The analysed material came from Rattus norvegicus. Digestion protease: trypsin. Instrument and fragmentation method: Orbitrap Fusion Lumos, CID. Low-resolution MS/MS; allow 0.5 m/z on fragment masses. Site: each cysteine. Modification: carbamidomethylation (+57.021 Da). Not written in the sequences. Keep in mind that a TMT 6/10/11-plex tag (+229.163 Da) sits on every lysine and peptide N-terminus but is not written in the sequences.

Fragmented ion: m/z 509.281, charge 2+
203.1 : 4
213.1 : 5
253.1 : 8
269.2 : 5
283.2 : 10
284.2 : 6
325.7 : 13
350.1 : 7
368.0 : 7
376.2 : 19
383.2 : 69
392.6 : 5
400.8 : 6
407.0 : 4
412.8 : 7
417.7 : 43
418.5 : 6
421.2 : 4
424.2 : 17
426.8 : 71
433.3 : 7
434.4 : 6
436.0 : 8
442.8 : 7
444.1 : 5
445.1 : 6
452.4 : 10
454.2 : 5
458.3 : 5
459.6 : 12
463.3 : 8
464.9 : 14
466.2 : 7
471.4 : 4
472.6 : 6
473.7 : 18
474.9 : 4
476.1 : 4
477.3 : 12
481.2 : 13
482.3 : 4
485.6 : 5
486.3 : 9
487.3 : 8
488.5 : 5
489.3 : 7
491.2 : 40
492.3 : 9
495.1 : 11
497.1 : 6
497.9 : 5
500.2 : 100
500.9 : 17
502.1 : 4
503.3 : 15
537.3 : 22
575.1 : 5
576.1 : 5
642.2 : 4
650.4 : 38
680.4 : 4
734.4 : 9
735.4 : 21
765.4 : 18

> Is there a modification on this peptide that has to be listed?
No, nothing to report.

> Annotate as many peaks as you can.
253.1 y2, 325.7 b4++, 350.1 y3-H2O, 383.2 b5++, 424.2 b2, 426.8 b6++, 481.2 y4, 482.3 y4 13C, 500.2 p-H2O++, 537.3 b3, 650.4 b4, 765.4 b5

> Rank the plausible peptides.
GHLLDSF (confidence 95%)

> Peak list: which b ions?
b2, b3, b4, b5 and b6.

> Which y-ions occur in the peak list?
y2 and y4.

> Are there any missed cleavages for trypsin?
No, none.

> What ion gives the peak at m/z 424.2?
The annotation at m/z 424.2 is b2, which stands for the first 2 residues (GH), charge 1+.